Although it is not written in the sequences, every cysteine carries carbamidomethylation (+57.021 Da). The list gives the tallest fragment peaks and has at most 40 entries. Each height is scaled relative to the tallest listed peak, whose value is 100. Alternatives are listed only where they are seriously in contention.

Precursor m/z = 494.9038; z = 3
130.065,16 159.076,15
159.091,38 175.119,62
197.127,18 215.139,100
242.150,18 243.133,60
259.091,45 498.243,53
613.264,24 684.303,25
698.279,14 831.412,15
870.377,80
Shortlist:
#1 IEEIQWADAHDR - secure
PTMs: none
Calculated monoisotopic mass: 1481.6899 Da
Bonds covered: 6 of 11
Neutral mass: 1481.690 Da
Matched peaks:
215.139: a2
870.377: y7
175.119: y1
243.133: b2
498.243: y4
259.091: internal EE
159.091: immonium W
684.303: y6
613.264: y5
242.150: internal IQ

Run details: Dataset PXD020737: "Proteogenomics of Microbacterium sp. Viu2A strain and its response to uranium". The sample was taken from Microbacterium sp. Sample details: strain: Viu2A. Digestion protease: trypsin. Acquisition was done on Q Exactive HF.